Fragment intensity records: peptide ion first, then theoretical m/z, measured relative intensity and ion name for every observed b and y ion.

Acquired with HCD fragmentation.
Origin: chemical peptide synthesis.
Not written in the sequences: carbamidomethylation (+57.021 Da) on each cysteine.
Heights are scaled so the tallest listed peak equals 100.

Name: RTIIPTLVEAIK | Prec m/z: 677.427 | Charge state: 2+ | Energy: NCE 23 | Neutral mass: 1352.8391
MZ, I(rel), ion
147.113, 58.9, y1
260.197, 35.1, y2
331.234, 44.0, y3
398.258, 5.9, b7^2+
447.792, 42.7, b8^2+
460.277, 9.7, y4
484.324, 28.7, b4
512.313, 100.0, b9^2+
547.832, 92.2, b10^2+
559.345, 7.8, y5
604.374, 22.3, b11^2+
795.509, 32.5, b7
870.529, 23.9, y8
894.577, 19.8, b8
1023.620, 46.2, b9
1094.657, 53.8, b10
1197.745, 19.2, y11
1207.741, 74.7, b11

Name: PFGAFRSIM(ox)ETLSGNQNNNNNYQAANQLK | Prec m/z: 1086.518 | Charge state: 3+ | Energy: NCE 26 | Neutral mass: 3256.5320
MZ, I(rel), ion
147.113, 26.1, y1
245.128, 24.7, b2
260.197, 42.2, y2
373.187, 11.2, b4
388.255, 18.4, y3
502.298, 84.9, y4
573.336, 66.4, y5
627.303, 32.9, b11^2+
644.373, 100.0, y6
727.361, 14.0, b13^2+
772.431, 53.9, y7
876.473, 19.7, b8
876.922, 27.2, b16^2+
902.920, 13.2, y16^2+
935.495, 45.9, y8
1023.508, 25.8, b9
1049.537, 48.6, y9
1053.502, 18.1, y19^2+
1163.580, 33.2, y10
1277.623, 28.0, y11
1366.682, 30.8, b12
1391.666, 20.4, y12
1510.736, 27.9, b14

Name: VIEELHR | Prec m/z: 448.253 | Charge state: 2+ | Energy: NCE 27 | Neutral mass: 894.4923
MZ, I(rel), ion
175.119, 6.4, y1
213.160, 19.8, b2
277.656, 0.2, y4^2+
312.178, 5.6, y2
342.177, 4.0, y5^2+
398.719, 17.9, y6^2+
425.262, 8.9, y3
471.245, 2.0, b4
554.305, 17.7, y4
584.329, 0.3, b5
683.347, 100.0, y5
721.388, 1.0, b6
796.431, 13.4, y6

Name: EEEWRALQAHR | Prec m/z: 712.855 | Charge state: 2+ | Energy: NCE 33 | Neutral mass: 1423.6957
MZ, I(rel), ion
175.119, 100.0, y1
259.092, 8.3, b2
312.178, 15.1, y2
383.215, 15.5, y3
388.135, 9.6, b3
426.252, 4.0, y7^2+
511.274, 20.6, y4
519.291, 89.1, y8^2+
583.812, 51.8, y9^2+
624.358, 11.7, y5
625.799, 8.8, b10^2+
648.334, 43.6, y10^2+
695.395, 33.1, y6
730.315, 6.4, b5
1042.495, 10.4, b8
1113.532, 17.1, b9
1250.591, 37.6, b10

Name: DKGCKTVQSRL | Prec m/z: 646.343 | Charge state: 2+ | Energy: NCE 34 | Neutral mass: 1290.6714
MZ, I(rel), ion
244.129, 13.7, b2
375.235, 10.4, y3
459.229, 6.6, b8^2+
461.181, 12.5, b4
496.271, 9.8, y8^2+
503.294, 25.1, y4
524.782, 44.5, y9^2+
580.796, 22.2, b10^2+
588.830, 100.0, y10^2+
602.362, 26.0, y5
703.410, 71.7, y6
831.505, 40.0, y7
991.535, 24.6, y8
1048.557, 65.0, y9

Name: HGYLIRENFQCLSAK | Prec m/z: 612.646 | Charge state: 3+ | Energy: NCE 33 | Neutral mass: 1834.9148
MZ, I(rel), ion
147.113, 57.7, y1
195.088, 72.7, b2
218.150, 37.8, y2
305.182, 41.1, y3
358.151, 22.2, b3
370.714, 4.9, b6^2+
418.266, 7.5, y4
471.235, 15.2, b4
492.257, 18.4, b8^2+
565.791, 27.1, b9^2+
578.297, 9.3, y5
584.319, 6.8, b5
629.820, 61.9, b10^2+
683.351, 6.2, y11^2+
706.355, 7.7, y6
709.835, 54.4, b11^2+
739.893, 12.0, y12^2+
766.377, 13.4, b12^2+
809.893, 15.0, b13^2+
821.424, 35.2, y13^2+
845.412, 5.7, b14^2+
849.935, 100.0, y14^2+
853.424, 2.8, y7
967.467, 5.6, y8
983.506, 5.5, b8
1096.509, 2.8, y9
1130.574, 10.9, b9
1258.633, 9.3, b10

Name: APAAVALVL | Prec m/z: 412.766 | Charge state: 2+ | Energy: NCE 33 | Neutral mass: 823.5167
MZ, I(rel), ion
132.102, 100.0, y1
169.097, 81.6, b2
231.170, 14.6, y2
240.134, 40.5, b3
311.171, 35.6, b4
410.240, 45.9, b5
481.277, 66.7, b6
594.361, 20.4, b7

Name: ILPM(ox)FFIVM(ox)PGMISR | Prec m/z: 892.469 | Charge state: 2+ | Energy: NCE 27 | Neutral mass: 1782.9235
MZ, I(rel), ion
175.119, 4.6, y1
227.175, 4.7, b2
262.151, 4.8, y2
375.235, 3.5, y3
660.350, 21.5, y6
779.385, 100.0, y13^2+
807.385, 17.5, y7
906.454, 23.0, y8
1019.538, 12.7, y9
1166.606, 15.3, y10
1313.674, 13.6, y11
1557.763, 4.8, y13

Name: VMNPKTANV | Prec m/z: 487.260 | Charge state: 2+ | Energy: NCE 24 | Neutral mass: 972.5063
MZ, I(rel), ion
118.086, 10.7, y1
231.116, 46.4, b2
232.129, 5.8, y2
303.166, 1.0, y3
315.184, 2.8, y6^2+
345.159, 20.3, b3
372.206, 15.4, y7^2+
404.214, 0.7, y4
428.721, 7.6, b8^2+
437.726, 9.1, y8^2+
532.309, 6.8, y5
570.307, 0.7, b5
629.362, 66.2, y6
671.354, 1.5, b6
742.392, 8.3, b7
743.405, 100.0, y7
856.435, 21.3, b8
874.445, 14.4, y8

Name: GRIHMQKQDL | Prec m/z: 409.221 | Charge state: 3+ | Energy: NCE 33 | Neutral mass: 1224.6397
MZ, I(rel), ion
132.102, 32.7, y1
214.130, 25.8, b2
232.640, 29.5, b4^2+
247.129, 9.2, y2
298.160, 7.2, b5^2+
327.214, 12.2, b3
362.190, 29.1, b6^2+
375.187, 5.4, y3
426.237, 18.7, b7^2+
464.273, 100.0, b4
490.266, 22.8, b8^2+
503.282, 8.7, y4
547.780, 16.9, b9^2+
595.313, 32.8, b5
723.372, 29.5, b6
851.467, 12.3, b7

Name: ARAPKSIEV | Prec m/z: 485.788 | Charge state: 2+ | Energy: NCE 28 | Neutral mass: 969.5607
MZ, I(rel), ion
118.086, 13.1, y1
228.146, 12.2, b2
247.129, 28.2, y2
262.669, 6.6, b5^2+
288.174, 10.1, y5^2+
299.183, 15.3, b3
306.185, 12.4, b6^2+
360.213, 6.3, y3
362.727, 44.6, b7^2+
396.235, 8.8, b4
427.248, 100.0, b8^2+
447.245, 2.5, y4
524.330, 84.1, b5
575.340, 7.1, y5
611.362, 46.3, b6
672.393, 6.2, y6
724.446, 93.4, b7
743.430, 9.0, y7
853.489, 14.5, b8

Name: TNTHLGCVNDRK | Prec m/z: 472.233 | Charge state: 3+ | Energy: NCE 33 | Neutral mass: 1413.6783
MZ, I(rel), ion
147.113, 11.0, y1
152.111, 12.5, y2^2+
216.098, 46.9, b2
266.646, 9.4, y4^2+
303.214, 33.7, y2
312.659, 9.7, b6^2+
418.241, 20.2, y3
424.706, 24.3, y7^2+
454.204, 17.1, b4
481.248, 23.4, y8^2+
532.284, 100.0, y4
549.777, 58.7, y9^2+
567.289, 8.1, b5
600.301, 34.4, y10^2+
631.352, 26.7, y5
657.323, 50.2, y11^2+
784.341, 18.8, b7
791.383, 15.7, y6
848.404, 48.8, y7
961.488, 38.2, y8

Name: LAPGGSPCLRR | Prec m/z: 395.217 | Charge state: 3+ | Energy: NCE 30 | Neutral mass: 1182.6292
MZ, I(rel), ion
166.114, 1.2, y2^2+
175.119, 18.1, y1
185.128, 5.9, b2
351.197, 4.3, y5^2+
423.224, 14.3, y7^2+
451.735, 100.0, y8^2+
500.261, 44.9, y9^2+
505.266, 1.2, b10^2+
535.780, 3.8, y10^2+

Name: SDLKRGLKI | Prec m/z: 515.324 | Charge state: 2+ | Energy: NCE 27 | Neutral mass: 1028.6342
MZ, I(rel), ion
132.102, 4.7, y1
203.066, 4.3, b2
260.197, 10.9, y2
357.753, 3.0, y6^2+
414.295, 59.0, y7^2+
449.777, 100.0, b8^2+
471.808, 5.1, y8^2+
586.404, 3.7, y5
600.346, 2.0, b5
714.498, 9.0, y6
770.452, 21.3, b7
827.583, 3.3, y7
898.547, 3.1, b8